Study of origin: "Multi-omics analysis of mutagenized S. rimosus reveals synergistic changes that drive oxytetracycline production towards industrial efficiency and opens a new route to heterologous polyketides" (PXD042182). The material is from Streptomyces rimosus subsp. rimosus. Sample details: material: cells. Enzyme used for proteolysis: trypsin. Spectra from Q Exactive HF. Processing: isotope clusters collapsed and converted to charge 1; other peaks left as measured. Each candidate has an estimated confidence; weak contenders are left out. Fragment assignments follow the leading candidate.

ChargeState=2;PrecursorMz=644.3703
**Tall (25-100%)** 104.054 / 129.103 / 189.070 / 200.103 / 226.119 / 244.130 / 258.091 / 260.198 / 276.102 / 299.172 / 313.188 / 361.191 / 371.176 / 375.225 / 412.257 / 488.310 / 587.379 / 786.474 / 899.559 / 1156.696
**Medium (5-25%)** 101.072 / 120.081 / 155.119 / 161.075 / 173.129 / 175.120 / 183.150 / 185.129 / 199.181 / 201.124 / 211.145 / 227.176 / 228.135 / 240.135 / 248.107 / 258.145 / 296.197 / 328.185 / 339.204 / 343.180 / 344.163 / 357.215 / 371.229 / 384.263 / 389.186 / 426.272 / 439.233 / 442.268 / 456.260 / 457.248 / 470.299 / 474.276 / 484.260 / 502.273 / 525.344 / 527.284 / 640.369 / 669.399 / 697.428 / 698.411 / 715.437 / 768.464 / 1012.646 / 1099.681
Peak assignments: 260.20 (y2 +KL), 375.23 (y3 +D), 488.31 (y4 +L), 587.38 (y5 +V), 715.44 (y6 +Q), 786.47 (y7 +A), 899.56 (y8 +L), 1012.65 (y9 +L), 1099.68 (y10 +S), 1156.70 (y11 +G), 189.07 (b2 +MG), 276.10 (b3 +S), 389.19 (b4 +L), 502.27 (b5 +L), 357.22 (y3-H2O), 470.30 (y4-H2O), 697.43 (y6-H2O), 698.41 (y6-NH3), 768.46 (y7-H2O), 258.09 (b3-H2O), 371.18 (b4-H2O), 484.26 (b5-H2O), 161.08 (a2), 248.11 (a3), 361.19 (a4), 474.28 (a5), 173.13 (internal SL-CO), 185.13 (internal LA), 199.18 (internal LL-CO), 200.10 (internal AQ), 201.12 (internal SL), 227.18 (internal LL), 228.14 (internal QV), 240.14 (internal GSL-H2O), 244.13 (internal DK), 258.15 (internal GSL), 299.17 (internal AQV), 313.19 (internal LAQ), 328.19 (internal VLD), 371.23 (internal GSLL), 412.26 (internal LAQV), 426.27 (internal LLAQ), 101.07 (imm. Q), 104.05 (imm. M)
Interpretation: MGSLLAQVLDKL 0.99
From protein: Purine nucleoside phosphorylase (punA, A0ABY3Z032)
Residues: 262-273
Neutral mass: 1286.726 Da
Order not shown by the fragments: K11-L12